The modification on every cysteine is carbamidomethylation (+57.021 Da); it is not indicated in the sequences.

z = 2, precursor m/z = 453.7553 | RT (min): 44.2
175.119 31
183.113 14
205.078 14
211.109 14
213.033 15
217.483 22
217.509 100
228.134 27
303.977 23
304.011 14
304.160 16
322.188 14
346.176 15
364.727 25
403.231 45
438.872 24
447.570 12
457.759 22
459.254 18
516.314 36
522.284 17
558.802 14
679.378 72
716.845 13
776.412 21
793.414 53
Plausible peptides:
* LNYLVER 0.99
PTMs: none
Theoretical neutral mass: 905.4971 Da
Mass error: -1.1 ppm
Explained intensity: 43%
Bonds covered: 6 of 6
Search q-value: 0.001
Protein: Beta-lactamase-like 1 isoform X1 (lactbl1b, A0AC58GT62)
Location: 581-587
Organism: Danio rerio
Measured neutral mass: 905.496 Da
Order not shown by the fragments: none
Ions assigned: 175.119 [y1] | 211.109 [b2-NH3] | 228.134 [b2] | 304.160 [y2] | 403.231 [y3] | 516.314 [y4] | 679.378 [y5] | 793.414 [y6]

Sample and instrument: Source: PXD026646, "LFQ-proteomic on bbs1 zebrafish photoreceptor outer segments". Sample organism: Danio rerio. Conditions of this sample: material: photoreceptor outer segments (retina); genotype: bbs1 knockout; time: adult, 5 months; extract: sucrose gradient enriched outer segments. Peptides were generated by digestion with trypsin. The peptide ions were fragmented by HCD; the mass spectrometer was Q Exactive HF.